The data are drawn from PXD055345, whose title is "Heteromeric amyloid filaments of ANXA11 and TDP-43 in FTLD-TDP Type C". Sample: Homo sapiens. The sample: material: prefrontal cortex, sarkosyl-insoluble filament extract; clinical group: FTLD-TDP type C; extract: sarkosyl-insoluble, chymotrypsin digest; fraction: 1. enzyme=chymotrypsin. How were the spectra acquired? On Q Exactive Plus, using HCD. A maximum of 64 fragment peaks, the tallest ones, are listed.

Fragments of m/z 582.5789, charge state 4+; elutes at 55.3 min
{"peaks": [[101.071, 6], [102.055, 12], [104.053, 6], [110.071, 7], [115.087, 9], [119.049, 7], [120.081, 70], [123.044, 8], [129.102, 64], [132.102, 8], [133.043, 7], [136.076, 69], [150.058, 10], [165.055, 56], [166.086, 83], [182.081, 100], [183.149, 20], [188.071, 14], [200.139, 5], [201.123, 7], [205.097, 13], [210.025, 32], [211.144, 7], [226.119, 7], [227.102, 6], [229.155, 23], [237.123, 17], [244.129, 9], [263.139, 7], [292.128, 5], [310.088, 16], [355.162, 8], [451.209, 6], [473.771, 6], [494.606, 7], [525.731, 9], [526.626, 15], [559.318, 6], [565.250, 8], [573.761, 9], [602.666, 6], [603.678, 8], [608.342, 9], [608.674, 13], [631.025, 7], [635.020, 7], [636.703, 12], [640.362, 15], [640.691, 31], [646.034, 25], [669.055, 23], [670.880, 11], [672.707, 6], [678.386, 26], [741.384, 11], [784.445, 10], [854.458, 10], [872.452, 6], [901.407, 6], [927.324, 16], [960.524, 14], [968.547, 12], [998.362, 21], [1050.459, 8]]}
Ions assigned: 182.081: y1 +Y, 872.452: b8, 670.880: b12^2+, 608.342: b16^3+, 968.547: b17^2+ +L, 646.034: b17^3+, 678.386: b18^3+ +P, 115.087: a2, 355.162: internal-PEQ, 101.071: imm. Q, 102.055: imm. E, 136.076: imm. Y, 608.674: b16^3+ iso1
Best hit: AAKQEESKKQLVKPEQLPIY
Confidence: 0.85
Calculated monoisotopic mass: 2326.2896 Da; Precursor error: -1.4 ppm; Matched intensity: 28%; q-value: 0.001